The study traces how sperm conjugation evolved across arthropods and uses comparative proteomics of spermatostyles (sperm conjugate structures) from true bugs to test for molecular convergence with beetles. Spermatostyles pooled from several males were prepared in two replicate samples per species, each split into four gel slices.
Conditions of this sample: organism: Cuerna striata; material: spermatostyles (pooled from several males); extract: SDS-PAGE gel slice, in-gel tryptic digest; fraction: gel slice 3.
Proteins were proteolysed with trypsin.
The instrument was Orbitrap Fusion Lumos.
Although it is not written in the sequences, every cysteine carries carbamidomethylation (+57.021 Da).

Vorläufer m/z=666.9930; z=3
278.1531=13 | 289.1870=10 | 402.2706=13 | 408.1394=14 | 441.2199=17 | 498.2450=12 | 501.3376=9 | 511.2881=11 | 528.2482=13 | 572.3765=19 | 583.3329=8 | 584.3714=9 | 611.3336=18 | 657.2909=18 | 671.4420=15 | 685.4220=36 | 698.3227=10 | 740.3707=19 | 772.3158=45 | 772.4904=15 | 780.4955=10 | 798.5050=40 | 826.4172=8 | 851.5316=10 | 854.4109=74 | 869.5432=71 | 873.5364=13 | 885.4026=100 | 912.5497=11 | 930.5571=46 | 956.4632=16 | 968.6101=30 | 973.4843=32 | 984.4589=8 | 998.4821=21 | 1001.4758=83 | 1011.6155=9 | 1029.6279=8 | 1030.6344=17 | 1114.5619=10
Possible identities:
- GVFHGIENFILDESYMK: confident
Modified residues: none; Molecular formula: C92H135N21O27S; Matched intensity: 53%; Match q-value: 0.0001; From protein: glutamate dehydrogenase [NAD(P)(+)] (g.38280, A0A1B6EWB4); Protein positions: 261-277; Observed mass: 1997.957 Da; Order not shown by the fragments: G1-H4, S14-Y15, M16-K17
Fragment ions:
278.1531  y2
441.2199  b4
498.2450  b5
528.2482  y4
583.3329  a6
611.3336  b6
657.2909  y5
740.3707  b7
772.3158  y6
826.4172  a8
854.4109  b8
885.4026  y7
973.4843  a9
984.4589  b9-NH3
998.4821  y8
1001.4758  b9
1114.5619  b10
Probably mixed in: KLVTAATIAVVGTTVAVIAAK/3 at m/z 666.42, with y3 289.1870, y4 402.2706, y5 501.3376, y6 572.3765, b6 584.3714, y7 671.4420, b7 685.4220, y8 772.4904, b8 798.5050, b9 869.5432, y9 873.5364, y10 930.5571, b10 968.6101, y11 1029.6279